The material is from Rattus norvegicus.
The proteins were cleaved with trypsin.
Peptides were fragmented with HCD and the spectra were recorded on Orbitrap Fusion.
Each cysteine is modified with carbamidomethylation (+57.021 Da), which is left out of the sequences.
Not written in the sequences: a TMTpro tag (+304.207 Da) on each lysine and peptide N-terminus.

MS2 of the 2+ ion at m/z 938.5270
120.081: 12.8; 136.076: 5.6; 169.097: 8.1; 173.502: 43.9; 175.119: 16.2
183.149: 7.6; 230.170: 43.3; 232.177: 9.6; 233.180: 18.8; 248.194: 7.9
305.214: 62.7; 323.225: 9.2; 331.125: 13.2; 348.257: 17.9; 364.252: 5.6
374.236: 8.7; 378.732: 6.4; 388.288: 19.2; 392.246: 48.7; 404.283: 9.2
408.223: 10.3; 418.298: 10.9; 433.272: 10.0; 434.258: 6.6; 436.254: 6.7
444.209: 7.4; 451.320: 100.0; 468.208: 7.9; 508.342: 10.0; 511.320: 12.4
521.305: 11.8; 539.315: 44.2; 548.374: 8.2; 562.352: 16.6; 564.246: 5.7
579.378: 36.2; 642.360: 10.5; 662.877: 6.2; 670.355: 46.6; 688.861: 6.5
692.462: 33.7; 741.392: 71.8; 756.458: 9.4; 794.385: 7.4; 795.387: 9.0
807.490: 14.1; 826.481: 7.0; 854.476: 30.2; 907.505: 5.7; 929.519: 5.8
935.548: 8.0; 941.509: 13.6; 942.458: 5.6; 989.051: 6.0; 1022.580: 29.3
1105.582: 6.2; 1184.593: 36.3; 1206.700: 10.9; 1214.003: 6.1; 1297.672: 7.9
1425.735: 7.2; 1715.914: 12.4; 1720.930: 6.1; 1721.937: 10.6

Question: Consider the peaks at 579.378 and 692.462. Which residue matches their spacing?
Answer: The residue matching the gap of 113.084 is leucine or isoleucine (L/I), residue mass 113.084.

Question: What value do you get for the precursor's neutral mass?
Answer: It is 1875.039 Da, since (m/z − 1.00728) × 2 gives that value.

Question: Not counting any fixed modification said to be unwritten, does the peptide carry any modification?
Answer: Negative.

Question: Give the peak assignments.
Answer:
- 451.32: y1
- 579.38: y2
- 692.46: y3
- 807.49: y4
- 935.55: y5
- 1022.58: y6
- 1206.70: y8
- 392.25: b1
- 539.32: b2
- 670.36: b3
- 741.39: b4
- 854.48: b5
- 941.51: b6
- 1184.59: b8
- 1297.67: b9
- 1425.74: b10
- 562.35: y2-NH3
- 521.31: b2-H2O
- 364.25: a1
- 511.32: a2
- 642.36: a3
- 826.48: a5
- 929.52: precursor-H2O 2+
- 331.13: int. SQD
- 444.21: int. LSQD
- 120.08: imm(F)
- 305.21: whole tag

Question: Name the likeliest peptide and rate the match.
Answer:
1) SFMALSQDIQK (0.99)

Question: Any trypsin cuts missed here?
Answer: Zero.

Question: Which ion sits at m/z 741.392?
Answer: The ion at m/z 741.392 is b4, corresponding to the first 4 residues (SFMA), charge 1+.

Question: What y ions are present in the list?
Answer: y1, y2, y3, y4, y5, y6 and y8.